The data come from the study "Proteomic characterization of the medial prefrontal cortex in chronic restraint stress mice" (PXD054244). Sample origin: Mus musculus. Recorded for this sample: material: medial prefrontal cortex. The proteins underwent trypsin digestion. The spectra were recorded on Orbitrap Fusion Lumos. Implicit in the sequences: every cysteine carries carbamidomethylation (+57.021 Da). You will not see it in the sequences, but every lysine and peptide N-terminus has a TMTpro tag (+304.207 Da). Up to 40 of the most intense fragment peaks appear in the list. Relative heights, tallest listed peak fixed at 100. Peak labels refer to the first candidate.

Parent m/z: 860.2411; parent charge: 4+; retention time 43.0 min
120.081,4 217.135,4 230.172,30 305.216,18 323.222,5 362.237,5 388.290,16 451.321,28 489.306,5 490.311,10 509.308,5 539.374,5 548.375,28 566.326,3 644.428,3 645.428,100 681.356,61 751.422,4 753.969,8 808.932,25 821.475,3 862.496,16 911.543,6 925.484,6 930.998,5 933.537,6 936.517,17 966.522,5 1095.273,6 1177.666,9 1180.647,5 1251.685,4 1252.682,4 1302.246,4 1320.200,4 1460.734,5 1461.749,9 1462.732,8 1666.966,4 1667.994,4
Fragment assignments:
120.081	F immonium
305.216	intact tag
323.222	y3²⁺
362.237	b1
451.321	y1
509.308	b2
539.374	y4²⁺
548.375	y2
566.326	b3
645.428	y3
681.356	b4
751.422	b9²⁺
753.969	y9²⁺
808.932	b10²⁺
862.496	internal-PSSSAK
911.543	y12²⁺
925.484	b6
930.998	b12²⁺
936.517	internal-PFSGKD
966.522	b13²⁺
Call: GFGDPFSGKDPFAPSSSAKPPK
Assignment confidence: secure
Monoisotopic mass: 3436.9137 Da | Cleavages seen: 13 of 21 | Order not fixed by the main ion series: P5-F6, S7-K9, P11-F12, P14-A18